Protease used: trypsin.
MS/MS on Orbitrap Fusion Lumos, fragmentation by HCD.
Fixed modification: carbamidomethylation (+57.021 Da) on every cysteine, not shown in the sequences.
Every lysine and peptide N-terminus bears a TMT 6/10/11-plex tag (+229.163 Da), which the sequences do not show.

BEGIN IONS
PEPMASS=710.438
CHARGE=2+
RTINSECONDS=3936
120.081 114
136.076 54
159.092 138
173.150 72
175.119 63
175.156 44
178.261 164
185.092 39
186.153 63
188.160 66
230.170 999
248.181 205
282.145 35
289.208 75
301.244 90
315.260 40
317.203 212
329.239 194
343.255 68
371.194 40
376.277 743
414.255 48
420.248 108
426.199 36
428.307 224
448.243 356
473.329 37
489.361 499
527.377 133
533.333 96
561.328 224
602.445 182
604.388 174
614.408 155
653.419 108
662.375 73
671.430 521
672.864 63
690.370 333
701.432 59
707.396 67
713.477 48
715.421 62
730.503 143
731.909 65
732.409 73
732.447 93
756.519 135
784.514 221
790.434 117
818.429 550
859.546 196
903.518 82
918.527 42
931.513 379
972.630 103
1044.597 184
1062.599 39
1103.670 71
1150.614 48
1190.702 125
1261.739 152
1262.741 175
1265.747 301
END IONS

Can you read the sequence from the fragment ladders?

The precursor's neutral mass is 1418.861 Da, given m/z 710.438 and charge 2+.

Starting from water plus a proton (19.018), the y series reads from the C-terminus:
y1 376.277: +357.259 = K(+229.16)
y2 489.361: +113.084 = L/I
y3 602.445: +113.084 = L/I
y4 730.503: +128.058 = Q
y5 859.546: +129.043 = E
y6 972.630: +113.084 = L/I
y7 1103.670: +131.040 = M
Step from the final y ion to the whole peptide (MH+): 316.20 = S with the terminal +229.16

Here is the b series, read from the N-terminus and starting from a proton (1.007):
b1 317.203: +316.196 = S with the terminal +229.16
b2 448.243: +131.040 = M
b3 561.328: +113.085 = L/I
b4 690.370: +129.042 = E
b5 818.429: +128.059 = Q
b6 931.513: +113.084 = L/I
b7 1044.597: +113.084 = L/I
(MH+ - H2O) less the final b ion: 357.26 = K(+229.16)

Result: SMIEQLIK, 1418.857 Da (calculated). The masses do not tell L from I, so that choice is not read from the ladders.

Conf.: 99%
Assigned peaks: whole tag = 230.170; a1 = 289.208; b1 = 317.203; IEQ internal = 371.194; y1 = 376.277; a2 = 420.248; b2 = 448.243; y2 = 489.361; a3 = 533.333; b3 = 561.328; y3 = 602.445; a4 = 662.375; b4 = 690.370; precursor-H2O^2 = 701.432; y4-NH3 = 713.477; y4 = 730.503; a5 = 790.434; b5 = 818.429; y5 = 859.546; a6 = 903.518; b6 = 931.513; y6 = 972.630; b7 = 1044.597; y7 = 1103.670
Further peaks fit a co-eluting peptide: VVVSGLPPSGSWQDLK/3 at m/z 709.75, with b2 = 428.307; b3 = 527.377; y3 = 604.388; b4 = 614.408; b5 = 671.430; y4 = 732.447; b6 = 784.514; y5 = 918.527